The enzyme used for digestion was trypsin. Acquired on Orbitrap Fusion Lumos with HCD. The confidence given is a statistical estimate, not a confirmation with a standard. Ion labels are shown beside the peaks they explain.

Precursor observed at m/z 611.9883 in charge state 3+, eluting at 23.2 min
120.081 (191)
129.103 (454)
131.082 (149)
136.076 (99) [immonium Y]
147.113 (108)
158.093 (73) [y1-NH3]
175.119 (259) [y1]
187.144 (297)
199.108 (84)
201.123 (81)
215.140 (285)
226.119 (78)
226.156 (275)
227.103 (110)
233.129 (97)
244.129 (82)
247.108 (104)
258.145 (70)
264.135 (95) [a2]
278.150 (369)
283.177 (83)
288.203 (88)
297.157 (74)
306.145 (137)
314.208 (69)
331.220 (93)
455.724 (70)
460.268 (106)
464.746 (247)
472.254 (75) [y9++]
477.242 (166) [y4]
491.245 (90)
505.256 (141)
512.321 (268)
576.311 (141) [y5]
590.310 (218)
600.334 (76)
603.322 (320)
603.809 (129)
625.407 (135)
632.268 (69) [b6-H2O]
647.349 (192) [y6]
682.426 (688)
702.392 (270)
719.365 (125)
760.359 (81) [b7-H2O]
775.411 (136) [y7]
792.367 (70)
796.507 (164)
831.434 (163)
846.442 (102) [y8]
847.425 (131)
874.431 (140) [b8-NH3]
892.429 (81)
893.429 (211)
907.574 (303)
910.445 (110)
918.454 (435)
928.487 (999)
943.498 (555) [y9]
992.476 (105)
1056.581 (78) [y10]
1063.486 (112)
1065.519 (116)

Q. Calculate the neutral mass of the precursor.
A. 1832.943 Da; that is (m/z − 1.00728) times 3.

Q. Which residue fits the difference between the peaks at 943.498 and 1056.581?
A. The step is 113.083; leucine or isoleucine (L/I) has residue mass 113.084 and matches it.

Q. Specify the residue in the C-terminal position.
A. Arginine, symbol R.

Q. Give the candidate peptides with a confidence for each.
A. {"QYGSVDKIPAQAVSNTR": "99%"}

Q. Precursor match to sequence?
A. The m/z should be 611.9866 in theory, so the error is +2.7 ppm.

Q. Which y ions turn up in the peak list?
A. y1, y4, y5, y6, y7, y8, y9 and y10.